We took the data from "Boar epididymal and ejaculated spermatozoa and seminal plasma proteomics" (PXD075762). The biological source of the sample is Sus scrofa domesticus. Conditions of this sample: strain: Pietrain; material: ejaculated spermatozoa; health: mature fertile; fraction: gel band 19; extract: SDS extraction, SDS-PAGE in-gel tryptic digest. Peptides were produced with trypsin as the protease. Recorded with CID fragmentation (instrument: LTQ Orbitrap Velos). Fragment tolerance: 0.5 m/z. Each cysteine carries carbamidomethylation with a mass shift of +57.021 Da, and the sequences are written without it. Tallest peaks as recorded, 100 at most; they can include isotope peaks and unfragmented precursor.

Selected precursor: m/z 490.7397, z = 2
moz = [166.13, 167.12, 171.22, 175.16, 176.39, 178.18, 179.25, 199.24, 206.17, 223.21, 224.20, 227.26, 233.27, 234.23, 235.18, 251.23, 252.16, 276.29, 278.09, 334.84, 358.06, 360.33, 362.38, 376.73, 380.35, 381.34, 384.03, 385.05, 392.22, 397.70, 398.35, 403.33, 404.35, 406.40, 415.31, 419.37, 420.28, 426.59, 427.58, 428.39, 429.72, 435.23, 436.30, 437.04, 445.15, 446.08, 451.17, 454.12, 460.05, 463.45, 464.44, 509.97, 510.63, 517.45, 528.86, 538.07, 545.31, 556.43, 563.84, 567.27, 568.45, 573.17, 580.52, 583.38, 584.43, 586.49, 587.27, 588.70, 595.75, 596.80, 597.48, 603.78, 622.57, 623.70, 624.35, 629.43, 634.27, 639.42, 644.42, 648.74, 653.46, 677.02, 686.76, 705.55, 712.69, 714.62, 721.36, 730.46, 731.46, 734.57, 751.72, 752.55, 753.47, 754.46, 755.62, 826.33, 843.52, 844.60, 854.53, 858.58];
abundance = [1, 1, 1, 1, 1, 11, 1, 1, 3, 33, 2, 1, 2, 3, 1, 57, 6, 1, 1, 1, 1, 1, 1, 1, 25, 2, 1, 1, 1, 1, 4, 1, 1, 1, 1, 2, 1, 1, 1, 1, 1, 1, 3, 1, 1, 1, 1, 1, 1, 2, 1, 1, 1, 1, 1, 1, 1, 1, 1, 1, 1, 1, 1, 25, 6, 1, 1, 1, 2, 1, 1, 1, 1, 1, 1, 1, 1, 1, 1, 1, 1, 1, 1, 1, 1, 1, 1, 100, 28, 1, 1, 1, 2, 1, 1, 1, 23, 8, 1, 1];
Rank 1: HLFFCTR (prob. 95%)
Molecular formula: C45H65N13O10S | Calculated mass: 979.4698 Da | Share of listed intensity explained: 77% | Neutral mass: 979.465 Da | Cleavage: one end was not made by the enzyme
What each peak is: a2+ = 223.21, b2-NH3+ = 234.23, b2+ = 251.23, b3-H2O+ = 380.35, b3-H2O+ isotope = 381.34, b3+ = 398.35, y3+ = 436.30, y4+ = 583.38, y4+ isotope = 584.43, y5+ = 730.46, y5+ isotope = 731.46, y6+ = 843.52, y6+ isotope = 844.60